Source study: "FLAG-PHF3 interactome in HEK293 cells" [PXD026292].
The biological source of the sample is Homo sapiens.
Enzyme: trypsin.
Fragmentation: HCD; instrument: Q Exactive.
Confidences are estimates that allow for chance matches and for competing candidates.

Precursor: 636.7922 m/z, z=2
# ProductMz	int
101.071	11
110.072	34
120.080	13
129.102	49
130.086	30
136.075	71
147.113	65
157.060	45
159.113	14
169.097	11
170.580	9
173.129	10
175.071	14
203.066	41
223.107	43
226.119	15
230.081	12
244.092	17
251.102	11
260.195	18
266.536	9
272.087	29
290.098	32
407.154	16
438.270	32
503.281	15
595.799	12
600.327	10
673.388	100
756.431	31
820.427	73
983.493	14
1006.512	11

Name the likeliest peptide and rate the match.
1. SDSYM[Oxidation]GLDQIK, probability 99%

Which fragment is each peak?
immonium Q (101.071), y1-H2O (129.102), y1-NH3 (130.086), immonium Y (136.075), y1 (147.113), a2 (175.071), b2 (203.066), int(SY-CO) (223.107), int(DQ) (244.092), int(SY) (251.102), y2 (260.195), b3-H2O (272.087), b3 (290.098), y4 (503.281), y6 (673.388), y7 (820.427), y8 (983.493)

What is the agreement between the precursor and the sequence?
The computed m/z is 636.7925; the error is therefore -0.4 ppm.